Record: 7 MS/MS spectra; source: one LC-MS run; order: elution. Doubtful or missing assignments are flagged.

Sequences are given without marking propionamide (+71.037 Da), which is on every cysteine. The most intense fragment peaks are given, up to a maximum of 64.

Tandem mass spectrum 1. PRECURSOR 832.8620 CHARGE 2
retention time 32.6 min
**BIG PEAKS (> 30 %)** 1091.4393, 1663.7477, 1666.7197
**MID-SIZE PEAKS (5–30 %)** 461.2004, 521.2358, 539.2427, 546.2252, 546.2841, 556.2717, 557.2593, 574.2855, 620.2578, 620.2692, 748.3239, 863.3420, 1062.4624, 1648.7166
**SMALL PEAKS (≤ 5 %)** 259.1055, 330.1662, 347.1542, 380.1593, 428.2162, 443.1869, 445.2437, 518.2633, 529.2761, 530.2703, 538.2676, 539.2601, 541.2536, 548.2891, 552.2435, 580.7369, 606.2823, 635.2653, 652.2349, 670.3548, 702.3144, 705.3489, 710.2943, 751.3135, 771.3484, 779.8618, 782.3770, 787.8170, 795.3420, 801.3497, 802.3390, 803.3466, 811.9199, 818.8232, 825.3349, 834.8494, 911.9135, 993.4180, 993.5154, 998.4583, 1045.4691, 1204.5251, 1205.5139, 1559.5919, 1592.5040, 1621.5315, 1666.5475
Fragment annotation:
y4 620.2692
y5 748.3239
y6 863.3420
y8 1091.4393
y8++ 546.2252
y9 1204.5251
b4 347.1542
b5 461.2004
b6 574.2855
b10 1045.4691
b5-H2O 443.1869
b6-H2O 556.2717
b6-NH3 557.2593
internal-GSN 259.1055
Shortlist:
- TTGSNIPMDQPCCR (confidence 90%)

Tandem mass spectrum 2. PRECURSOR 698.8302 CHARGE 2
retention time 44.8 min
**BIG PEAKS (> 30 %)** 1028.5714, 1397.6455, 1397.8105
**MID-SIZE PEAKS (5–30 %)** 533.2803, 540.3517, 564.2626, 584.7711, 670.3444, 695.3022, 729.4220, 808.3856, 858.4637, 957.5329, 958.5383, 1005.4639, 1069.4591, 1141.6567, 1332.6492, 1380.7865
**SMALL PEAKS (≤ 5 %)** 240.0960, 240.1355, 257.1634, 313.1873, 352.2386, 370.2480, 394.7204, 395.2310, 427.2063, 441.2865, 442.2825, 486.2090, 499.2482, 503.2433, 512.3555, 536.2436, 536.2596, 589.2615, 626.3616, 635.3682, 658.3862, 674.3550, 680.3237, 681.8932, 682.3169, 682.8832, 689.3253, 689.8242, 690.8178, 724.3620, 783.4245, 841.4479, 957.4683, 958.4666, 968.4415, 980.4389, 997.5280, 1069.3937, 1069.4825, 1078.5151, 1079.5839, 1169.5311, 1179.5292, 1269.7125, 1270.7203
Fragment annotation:
y3 427.2063
y4 564.2626
y5 695.3022
y6 808.3856
y8 1069.4591
y9++ 584.7711
b5 589.2615
y8-CH4SO 1005.4639
precursor-H2O++ 689.8242
Shortlist:
- DIVNM[Oxidation]LMHHDR (confidence 90%)

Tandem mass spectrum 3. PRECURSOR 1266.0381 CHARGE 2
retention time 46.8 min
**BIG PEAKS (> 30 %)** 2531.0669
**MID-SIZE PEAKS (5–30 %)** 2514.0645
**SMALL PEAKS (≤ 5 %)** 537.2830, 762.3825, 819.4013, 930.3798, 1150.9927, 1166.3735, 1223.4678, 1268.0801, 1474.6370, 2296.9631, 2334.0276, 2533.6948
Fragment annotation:
y4 537.2830
y6 762.3825
y7 819.4013
y13 1474.6370
y19 2296.9631
precursor 2531.0669
Shortlist:
- FSTQCQYQGSYSSCGPQFQSR (confidence 90%)

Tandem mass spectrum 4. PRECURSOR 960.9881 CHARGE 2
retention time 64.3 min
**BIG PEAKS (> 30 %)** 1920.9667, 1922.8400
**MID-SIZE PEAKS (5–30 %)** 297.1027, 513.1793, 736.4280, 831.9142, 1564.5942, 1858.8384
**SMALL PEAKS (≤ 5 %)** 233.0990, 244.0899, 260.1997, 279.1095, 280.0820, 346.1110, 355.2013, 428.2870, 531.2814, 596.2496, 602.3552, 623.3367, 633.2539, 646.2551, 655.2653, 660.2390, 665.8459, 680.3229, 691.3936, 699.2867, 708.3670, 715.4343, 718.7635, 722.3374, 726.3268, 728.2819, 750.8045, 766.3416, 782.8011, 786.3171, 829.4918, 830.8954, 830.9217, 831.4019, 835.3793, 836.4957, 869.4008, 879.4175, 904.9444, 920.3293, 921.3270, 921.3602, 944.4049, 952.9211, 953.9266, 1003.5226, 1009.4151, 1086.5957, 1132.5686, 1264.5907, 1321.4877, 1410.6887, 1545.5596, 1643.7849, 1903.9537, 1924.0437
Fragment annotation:
y2 260.1997
y5 623.3367
y6 736.4280
y9 1086.5957
y12++ 708.3670
y14++ 830.9217
b7 835.3793
b14++ 831.4019
b14-H2O 1643.7849
b15-NH3++ 879.4175
precursor 1920.9667
Shortlist:
- FICASNQNHVLTDFIK (confidence 90%)

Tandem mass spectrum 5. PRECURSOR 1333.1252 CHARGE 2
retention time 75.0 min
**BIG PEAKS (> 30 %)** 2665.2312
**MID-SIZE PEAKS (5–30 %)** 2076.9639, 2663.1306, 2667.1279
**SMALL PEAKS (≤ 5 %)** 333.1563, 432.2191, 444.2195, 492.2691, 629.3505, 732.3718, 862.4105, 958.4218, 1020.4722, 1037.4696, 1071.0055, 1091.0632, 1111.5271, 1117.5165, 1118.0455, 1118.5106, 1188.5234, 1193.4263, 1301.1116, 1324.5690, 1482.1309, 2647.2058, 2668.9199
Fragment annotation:
y8 862.4105
y21++ 1117.5165
b3 333.1563
precursor 2665.2312
Shortlist:
- GQFVPVGGTWVEM[Oxidation]DGNLPSGEAM[Oxidation]VR (confidence 60%)
- none of these (confidence 40%)

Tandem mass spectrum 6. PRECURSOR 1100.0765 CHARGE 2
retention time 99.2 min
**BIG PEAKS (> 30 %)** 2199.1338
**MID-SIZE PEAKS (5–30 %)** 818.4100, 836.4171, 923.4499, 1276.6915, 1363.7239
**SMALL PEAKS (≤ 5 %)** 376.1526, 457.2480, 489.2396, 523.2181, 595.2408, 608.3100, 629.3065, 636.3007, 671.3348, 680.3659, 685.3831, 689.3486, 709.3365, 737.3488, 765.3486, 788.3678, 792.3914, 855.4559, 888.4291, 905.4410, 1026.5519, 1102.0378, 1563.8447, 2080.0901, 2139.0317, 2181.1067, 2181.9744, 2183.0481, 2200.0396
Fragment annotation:
y3 457.2480
y11 1276.6915
y12 1363.7239
y14 1563.8447
b4 523.2181
b5 636.3007
b6 737.3488
b7 836.4171
b8 923.4499
b7-H2O 818.4100
b8-H2O 905.4410
a5 608.3100
precursor 2199.1338
internal-PDY 376.1526
internal-PDYLTV 689.3486
Shortlist:
- FPDYLTVSPPIGDLQVFYK (confidence 90%)

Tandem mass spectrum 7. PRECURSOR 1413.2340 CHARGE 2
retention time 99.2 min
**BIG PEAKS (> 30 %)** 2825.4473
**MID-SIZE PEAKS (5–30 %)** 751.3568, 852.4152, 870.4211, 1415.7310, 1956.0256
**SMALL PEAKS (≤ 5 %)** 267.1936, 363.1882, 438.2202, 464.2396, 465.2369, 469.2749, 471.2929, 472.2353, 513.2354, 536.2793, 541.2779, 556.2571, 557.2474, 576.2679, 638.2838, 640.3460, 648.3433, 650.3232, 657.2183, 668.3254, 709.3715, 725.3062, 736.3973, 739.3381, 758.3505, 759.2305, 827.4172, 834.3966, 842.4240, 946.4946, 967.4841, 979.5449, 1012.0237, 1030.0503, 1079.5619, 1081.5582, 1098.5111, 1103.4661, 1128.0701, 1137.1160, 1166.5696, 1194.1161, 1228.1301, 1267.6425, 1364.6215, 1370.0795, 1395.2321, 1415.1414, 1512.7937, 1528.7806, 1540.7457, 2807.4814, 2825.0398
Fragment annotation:
y3 363.1882
y4 464.2396
y10 1081.5582
y18 1956.0256
y20++ 1079.5619
b5 668.3254
b7 870.4211
b8 967.4841
b5-H2O 650.3232
b6-H2O 751.3568
b7-H2O 852.4152
a7 842.4240
precursor 2825.4473
Shortlist:
- YYLDITTPPTPLQLQQFASLATSEK (confidence 90%)

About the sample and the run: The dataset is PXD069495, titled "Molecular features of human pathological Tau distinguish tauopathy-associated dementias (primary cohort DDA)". The sample originates from Homo sapiens. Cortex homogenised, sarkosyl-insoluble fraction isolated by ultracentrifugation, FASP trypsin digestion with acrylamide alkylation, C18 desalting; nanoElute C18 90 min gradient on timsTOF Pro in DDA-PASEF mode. Sample conditions: material: cerebral cortex; clinical group: chronic traumatic encephalopathy; extract: sarkosyl-insoluble fraction. For digestion, trypsin was used. Measurements were performed with timsTOF Pro as the instrument.